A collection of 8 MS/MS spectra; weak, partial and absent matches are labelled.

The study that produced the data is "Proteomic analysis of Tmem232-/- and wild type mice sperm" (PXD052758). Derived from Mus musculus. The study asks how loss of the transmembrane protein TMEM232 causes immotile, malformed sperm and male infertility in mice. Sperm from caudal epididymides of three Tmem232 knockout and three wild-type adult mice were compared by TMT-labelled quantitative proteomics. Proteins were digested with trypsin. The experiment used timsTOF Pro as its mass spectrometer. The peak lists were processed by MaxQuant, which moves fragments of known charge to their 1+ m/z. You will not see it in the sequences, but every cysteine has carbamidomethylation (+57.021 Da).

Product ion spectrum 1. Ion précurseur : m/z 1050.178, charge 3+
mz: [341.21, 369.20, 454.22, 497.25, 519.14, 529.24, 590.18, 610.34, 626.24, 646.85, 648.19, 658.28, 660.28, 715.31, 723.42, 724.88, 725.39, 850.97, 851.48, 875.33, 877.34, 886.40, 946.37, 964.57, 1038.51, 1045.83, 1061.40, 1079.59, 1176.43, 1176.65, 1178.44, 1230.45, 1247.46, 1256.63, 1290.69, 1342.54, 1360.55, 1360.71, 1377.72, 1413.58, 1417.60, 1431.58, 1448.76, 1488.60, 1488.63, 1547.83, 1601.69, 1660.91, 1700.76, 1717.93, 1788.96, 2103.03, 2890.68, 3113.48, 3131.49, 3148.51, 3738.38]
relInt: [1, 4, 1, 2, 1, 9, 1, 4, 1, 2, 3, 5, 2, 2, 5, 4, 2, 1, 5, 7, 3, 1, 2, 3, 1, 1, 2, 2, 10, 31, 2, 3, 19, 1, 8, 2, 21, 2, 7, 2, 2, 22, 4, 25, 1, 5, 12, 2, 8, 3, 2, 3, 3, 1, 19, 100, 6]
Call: M[Oxidation]VNS[Dehydrated]VEGCADDALAGLVASNPDLQLLQGHR
ID confidence: 55%
Alternative assignments: M[Oxidation]VNSVE[Dehydrated]GCADDALAGLVASNPDLQLLQGHR (prob. 25%); none of these (prob. 20%)
The peaks do not settle the modification site.
Species: Mus musculus
Explained peaks (best match): internal-AGLV 341.21 | y3 369.20 | internal-PDLQ 454.22 | y4 497.25 | b5 529.24 | y5 610.34 | b6 658.28 | b7 715.31 | y6 723.42 | y13 2+ 724.88 | y7 851.48 | b8 875.33 | b9 946.37 | y8 964.57 | b10 1061.40 | y9 1079.59 | b11 1176.43 | y10 1176.65 | b12-NH3 1230.45 | b12 1247.46 | y11 1290.69 | b13-H2O 1342.54 | b13 1360.55 | y12 1377.72 | b14-H2O 1413.58 | b14 1431.58 | y13 1448.76 | b15 1488.60 | y14 1547.83 | b16 1601.69 | y15 1660.91 | b17 1700.76 | y16 1717.93 | y17 1788.96 | p 3148.51

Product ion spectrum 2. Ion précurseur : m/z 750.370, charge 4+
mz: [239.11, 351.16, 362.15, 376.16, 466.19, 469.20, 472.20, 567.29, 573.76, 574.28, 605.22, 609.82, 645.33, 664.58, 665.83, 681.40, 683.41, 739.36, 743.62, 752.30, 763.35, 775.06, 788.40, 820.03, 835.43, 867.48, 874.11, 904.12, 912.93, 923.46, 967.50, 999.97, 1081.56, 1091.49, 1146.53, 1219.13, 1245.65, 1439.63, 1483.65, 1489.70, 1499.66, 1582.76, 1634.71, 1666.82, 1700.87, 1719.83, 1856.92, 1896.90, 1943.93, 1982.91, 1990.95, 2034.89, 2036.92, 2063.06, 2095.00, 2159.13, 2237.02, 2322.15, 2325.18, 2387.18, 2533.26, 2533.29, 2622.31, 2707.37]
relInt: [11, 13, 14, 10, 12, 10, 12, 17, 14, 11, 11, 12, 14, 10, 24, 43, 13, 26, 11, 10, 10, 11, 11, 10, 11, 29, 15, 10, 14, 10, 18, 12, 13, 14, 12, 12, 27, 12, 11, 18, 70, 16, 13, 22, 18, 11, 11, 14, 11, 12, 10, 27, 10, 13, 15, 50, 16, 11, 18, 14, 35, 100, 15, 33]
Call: GSFSSPNYPKPHPELAYCVWHIQVGK
ID confidence: 90%
Species: Mus musculus
Explained peaks: b5 466.19 | y14 3+ 567.29 | y10 2+ 645.33 | y6 681.40 | b14 2+ 763.35 | y7 867.48 | y22 3+ 874.11 | y16 2+ 967.50 | y18 2159.13 | y19 2322.15 | y21 2533.29 | y23 2707.37

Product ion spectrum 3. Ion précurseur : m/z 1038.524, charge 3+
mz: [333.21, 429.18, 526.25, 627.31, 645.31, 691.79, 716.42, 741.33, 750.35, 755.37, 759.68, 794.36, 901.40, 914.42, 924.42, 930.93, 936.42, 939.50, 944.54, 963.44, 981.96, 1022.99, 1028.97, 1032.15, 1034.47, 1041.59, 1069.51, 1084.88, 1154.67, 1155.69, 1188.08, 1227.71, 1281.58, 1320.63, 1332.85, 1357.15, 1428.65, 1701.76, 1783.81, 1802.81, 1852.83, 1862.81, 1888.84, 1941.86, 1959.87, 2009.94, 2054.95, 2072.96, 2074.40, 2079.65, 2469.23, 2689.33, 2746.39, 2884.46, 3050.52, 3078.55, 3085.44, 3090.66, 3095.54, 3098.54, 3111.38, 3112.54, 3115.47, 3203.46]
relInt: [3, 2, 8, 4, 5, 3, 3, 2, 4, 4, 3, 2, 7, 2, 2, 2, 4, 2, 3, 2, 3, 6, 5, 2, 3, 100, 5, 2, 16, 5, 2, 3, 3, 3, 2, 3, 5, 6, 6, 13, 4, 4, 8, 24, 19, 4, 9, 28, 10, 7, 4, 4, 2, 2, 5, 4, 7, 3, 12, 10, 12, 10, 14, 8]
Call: EVESVTPEHCIFASNTSALPIN[Deamidated]QIAAVSK
ID confidence: 85%
Alternative assignments: none of these (prob. 15%)
Species: Mus musculus
Explained peaks: y3 333.21 | b5-H2O 526.25 | b6-H2O 627.31 | b6 645.31 | y7 716.42 | b13-H2O 2+ 741.33 | b13 2+ 750.35 | b16 2+ 901.40 | b17-NH3 2+ 936.42 | y9 944.54 | y10 1041.59 | y11 1154.67 | b11 1281.58 | b12 1428.65 | b16-H2O 1783.81 | b17 1888.84 | b18-H2O 1941.86 | b18 1959.87 | b19-H2O 2054.95 | b19 2072.96 | y23 2469.23

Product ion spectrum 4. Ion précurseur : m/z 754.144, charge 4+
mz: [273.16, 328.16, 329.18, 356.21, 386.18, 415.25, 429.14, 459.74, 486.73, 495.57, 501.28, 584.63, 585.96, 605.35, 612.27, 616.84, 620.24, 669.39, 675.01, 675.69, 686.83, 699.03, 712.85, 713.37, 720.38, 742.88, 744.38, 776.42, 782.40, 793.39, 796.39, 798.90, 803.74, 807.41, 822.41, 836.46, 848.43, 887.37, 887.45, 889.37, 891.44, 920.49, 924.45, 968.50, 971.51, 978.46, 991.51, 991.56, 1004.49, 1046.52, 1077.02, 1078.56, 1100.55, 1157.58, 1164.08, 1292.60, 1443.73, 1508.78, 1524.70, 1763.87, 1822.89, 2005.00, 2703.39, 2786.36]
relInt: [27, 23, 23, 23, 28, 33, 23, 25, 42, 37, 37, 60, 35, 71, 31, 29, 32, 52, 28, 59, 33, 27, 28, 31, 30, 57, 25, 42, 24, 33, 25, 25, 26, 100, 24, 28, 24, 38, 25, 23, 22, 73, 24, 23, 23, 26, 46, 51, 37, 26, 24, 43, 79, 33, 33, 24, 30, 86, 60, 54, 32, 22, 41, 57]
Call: KVADALANAAGHLDDLPGALSALSDLHAHK with a sodium ion in place of a proton (+21.982 Da) (unlocalised)
ID confidence: 40%
Alternative assignments: none of these (prob. 60%)
Explained peaks: internal-GALS 329.18 | b15 3+ 495.57 | b18 3+ 584.63 | y5 605.35 | b13 2+ 616.84 | b7 669.39 | b21 3+ 675.01 | y6 720.38 | y22 3+ 744.38 | y23 3+ 782.40 | b25 3+ 803.74 | y7 807.41 | b9-H2O 836.46 | y17 2+ 891.44 | y8 920.49 | b20 2+ 968.50 | y10 1078.56 | y23-H2O 2+ 1164.08 | y17-H2O 1763.87 | b19 1822.89 | b21-H2O 2005.00 | y28 2786.36

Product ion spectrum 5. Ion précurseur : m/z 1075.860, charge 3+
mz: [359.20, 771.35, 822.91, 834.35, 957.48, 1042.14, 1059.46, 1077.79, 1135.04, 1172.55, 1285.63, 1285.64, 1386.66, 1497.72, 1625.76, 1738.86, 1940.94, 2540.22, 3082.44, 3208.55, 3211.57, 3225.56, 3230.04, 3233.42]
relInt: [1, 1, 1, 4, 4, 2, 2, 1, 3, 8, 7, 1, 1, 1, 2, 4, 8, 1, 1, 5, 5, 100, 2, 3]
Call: M[Oxidation]QHLNPD[Dehydrated]PQLIPDQITTDVNPECLVSPR
ID confidence: 20%
Alternative assignments: MQHLNP[Oxidation]D[Dehydrated]PQLIPDQITTDVNPECLVSPR (prob. 15%); none of these (prob. 65%)
The peaks do not settle the modification site.
Explained peaks (best match): y3 359.20 | b7 834.35 | y8 957.48 | b9 1059.46 | b20 2+ 1135.04 | b10 1172.55 | b11 1285.63 | y12 1386.66 | b13 1497.72 | b14 1625.76 | b15 1738.86 | b17 1940.94 | p 3225.56

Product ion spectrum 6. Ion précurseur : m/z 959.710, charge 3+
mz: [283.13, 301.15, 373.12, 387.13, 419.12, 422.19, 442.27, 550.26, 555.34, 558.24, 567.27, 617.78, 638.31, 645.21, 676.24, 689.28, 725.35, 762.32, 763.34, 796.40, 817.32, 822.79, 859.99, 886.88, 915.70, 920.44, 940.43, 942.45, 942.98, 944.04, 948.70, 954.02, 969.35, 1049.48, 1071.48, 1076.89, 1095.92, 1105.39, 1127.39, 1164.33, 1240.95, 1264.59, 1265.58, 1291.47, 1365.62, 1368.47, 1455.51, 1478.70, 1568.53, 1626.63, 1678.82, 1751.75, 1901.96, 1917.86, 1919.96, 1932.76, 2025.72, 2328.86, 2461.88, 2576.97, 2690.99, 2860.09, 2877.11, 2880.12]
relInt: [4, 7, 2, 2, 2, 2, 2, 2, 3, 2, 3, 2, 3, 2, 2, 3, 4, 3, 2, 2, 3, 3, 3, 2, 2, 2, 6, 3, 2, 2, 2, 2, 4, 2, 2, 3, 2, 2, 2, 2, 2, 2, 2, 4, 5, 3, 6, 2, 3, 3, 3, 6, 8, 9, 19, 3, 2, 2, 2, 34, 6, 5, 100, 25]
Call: no peptide assigned

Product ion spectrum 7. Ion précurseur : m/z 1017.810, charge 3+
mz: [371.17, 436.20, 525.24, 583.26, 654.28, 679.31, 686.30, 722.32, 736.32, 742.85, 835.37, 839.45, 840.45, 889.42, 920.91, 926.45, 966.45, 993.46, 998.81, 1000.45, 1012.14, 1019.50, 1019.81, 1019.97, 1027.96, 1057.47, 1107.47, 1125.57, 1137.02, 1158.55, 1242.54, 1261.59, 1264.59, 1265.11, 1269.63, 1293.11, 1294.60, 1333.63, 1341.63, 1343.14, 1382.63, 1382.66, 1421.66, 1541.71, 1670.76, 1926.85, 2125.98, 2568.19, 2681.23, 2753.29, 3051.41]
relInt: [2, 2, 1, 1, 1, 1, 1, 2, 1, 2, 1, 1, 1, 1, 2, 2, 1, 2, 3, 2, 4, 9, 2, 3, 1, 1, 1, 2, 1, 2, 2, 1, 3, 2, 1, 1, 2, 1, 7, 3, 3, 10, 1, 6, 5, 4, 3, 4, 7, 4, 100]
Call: GPSGAPGPDGNKGEAGAVGAPGSAGASGPGGLPGER with a potassium ion in place of a proton (+37.956 Da); the site is not settled
ID confidence: 40%
Alternative assignments: none of these (prob. 60%)
Explained peaks: y9 839.45 | y9 isotope 840.45 | y34 3+ 966.45 | y24-NH3 2+ 1000.45 | p-NH3 3+ 1012.14 | b25 2+ 1027.96 | y13 1125.57 | y27 2+ 1158.55 | y29 2+ 1264.59 | y15 1269.63 | y30 2+ 1293.11 | y31 2+ 1341.63 | b23 1926.85 | y30-NH3 2568.19 | y32 2753.29 | p 3051.41

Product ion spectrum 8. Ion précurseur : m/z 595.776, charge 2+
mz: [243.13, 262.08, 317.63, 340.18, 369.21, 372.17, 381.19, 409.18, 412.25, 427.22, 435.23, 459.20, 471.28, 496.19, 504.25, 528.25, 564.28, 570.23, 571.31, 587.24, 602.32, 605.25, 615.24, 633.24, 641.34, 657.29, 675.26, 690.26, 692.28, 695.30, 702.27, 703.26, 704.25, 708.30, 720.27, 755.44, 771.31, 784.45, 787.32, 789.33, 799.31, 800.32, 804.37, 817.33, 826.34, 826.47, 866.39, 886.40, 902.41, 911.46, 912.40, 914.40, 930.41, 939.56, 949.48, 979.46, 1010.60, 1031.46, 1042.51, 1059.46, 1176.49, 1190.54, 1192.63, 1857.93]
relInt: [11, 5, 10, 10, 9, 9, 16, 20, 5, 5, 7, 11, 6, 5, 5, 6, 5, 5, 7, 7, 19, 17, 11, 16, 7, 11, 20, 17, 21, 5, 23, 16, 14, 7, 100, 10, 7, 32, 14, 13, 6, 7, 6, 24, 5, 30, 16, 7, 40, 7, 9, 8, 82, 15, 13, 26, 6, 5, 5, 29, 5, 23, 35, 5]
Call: CTFSHSPIEL
ID confidence: 99%
Explained peaks: y2-H2O 243.13 | b2 262.08 | internal-PIE 340.18 | internal-FSH 372.17 | internal-SHSP 409.18 | internal-SPIE 427.22 | internal-HSPI 435.23 | internal-FSHS 459.20 | y4 471.28 | b4 496.19 | a5 605.25 | b5-H2O 615.24 | b5 633.24 | a6 692.28 | b6-H2O 702.27 | b6 720.27 | a7 789.33 | b7-H2O 799.31 | b7 817.33 | y8-H2O 911.46 | b8-H2O 912.40 | b8 930.41 | a9 1031.46 | b9 1059.46 | p 1190.54